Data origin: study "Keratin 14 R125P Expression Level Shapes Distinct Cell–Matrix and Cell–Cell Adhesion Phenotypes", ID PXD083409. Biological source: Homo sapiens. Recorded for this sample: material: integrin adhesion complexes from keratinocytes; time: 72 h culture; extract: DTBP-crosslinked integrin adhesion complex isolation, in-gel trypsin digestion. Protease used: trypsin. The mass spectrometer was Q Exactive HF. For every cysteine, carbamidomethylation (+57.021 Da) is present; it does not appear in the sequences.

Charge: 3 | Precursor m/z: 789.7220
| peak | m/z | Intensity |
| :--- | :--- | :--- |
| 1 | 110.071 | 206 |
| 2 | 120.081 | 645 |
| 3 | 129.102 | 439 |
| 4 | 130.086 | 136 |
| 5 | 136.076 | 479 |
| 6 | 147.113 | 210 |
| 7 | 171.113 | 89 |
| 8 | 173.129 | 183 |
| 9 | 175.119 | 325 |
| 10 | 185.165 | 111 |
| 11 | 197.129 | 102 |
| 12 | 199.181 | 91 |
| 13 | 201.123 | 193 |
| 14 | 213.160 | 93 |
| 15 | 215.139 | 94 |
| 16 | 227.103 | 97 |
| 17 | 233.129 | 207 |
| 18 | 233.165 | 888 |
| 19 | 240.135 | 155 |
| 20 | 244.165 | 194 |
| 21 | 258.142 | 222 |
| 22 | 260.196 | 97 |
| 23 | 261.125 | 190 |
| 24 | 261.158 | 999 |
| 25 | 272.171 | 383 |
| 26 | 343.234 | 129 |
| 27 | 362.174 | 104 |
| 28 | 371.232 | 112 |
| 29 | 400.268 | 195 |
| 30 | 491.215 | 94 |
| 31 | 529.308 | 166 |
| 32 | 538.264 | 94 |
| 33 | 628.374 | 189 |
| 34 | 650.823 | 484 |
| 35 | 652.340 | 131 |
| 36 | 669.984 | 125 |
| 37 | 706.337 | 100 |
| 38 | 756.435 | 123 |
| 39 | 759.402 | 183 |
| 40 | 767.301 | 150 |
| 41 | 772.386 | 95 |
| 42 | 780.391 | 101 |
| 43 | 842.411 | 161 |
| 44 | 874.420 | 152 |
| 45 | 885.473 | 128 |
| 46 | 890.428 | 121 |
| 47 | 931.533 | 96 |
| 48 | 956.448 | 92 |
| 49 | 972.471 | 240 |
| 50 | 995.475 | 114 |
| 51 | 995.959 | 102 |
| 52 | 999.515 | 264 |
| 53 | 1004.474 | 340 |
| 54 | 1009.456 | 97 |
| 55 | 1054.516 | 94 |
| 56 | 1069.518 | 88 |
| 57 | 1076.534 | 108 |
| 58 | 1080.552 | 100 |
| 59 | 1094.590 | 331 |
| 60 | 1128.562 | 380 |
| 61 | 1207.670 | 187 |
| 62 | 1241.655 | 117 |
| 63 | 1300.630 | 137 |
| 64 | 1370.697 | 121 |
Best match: LFVPYTEM[Oxidation]EIENEQVEKPR
Confidence in the match: confident
Alternatives: none
Mods: oxidation on M8
Molecular formula: C105H163N25O35S
Calculated monoisotopic mass: 2366.1464 Da
Precursor mass error: -0.9 ppm
Share of listed intensity explained: 59%
Backbone bonds with an ion: 14 of 18
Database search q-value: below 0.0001
Species: Homo sapiens
Precursor neutral mass: 2366.144 Da
Order not fixed by the main ion series: L1-F2, P4-Y5, T6-M8
Identified fragments: 175.119 y1, 272.171 y2, 400.268 y3, 529.308 y4, 628.374 y5, 756.435 y6, 885.473 y7, 999.515 y8, 1128.562 y9, 1241.655 y10, 1370.697 y11, 874.420 y14(2+), 1004.474 y16(2+), 669.984 y16(3+), 261.158 b2, 842.411 y14-64(2+), 972.471 y16-64(2+), 995.475 y16-18(2+), 995.959 y16-17(2+), 233.165 a2, 197.129 internal VP, 233.129 internal PY-28, 240.135 internal EK-18, 258.142 internal EK, 261.125 internal PY, 491.215 internal PYTE, 120.081 F immonium, 136.076 Y immonium